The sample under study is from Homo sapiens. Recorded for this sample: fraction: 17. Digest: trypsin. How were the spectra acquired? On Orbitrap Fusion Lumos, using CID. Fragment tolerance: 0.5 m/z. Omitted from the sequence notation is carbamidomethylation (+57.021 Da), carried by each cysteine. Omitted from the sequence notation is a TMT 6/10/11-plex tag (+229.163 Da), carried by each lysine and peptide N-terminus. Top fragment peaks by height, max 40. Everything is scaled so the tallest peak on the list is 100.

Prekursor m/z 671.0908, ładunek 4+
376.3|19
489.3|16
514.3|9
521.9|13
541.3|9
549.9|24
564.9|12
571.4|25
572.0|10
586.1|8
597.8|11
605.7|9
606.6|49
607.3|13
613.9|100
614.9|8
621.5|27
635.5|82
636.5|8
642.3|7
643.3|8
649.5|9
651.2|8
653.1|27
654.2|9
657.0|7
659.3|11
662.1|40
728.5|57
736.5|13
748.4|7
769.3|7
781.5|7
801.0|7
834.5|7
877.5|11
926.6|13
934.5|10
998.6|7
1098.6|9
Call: EYIIEGFENMPAAFM(+15.99)GM(+15.99)LK
Posterior probability: 0.98
Modified residues: oxidation on M15 and oxidation on M17
Formula: C116[13C]8H191N23[15N]2O34S3
Share of listed intensity explained: 45%
Backbone bonds with an ion: 9 of 18
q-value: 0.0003
Protein match: Prostaglandin reductase 1 (PTGR1, Q14914)
Species: Homo sapiens
Marked peaks: 376.3 = y1; 489.3 = y2; 541.3 = b7++; 613.9 = y9++; 635.5 = b3; 728.5 = b10++; 736.5 = y11++; 748.4 = b4; 801.0 = y12++; 877.5 = b5; 934.5 = b6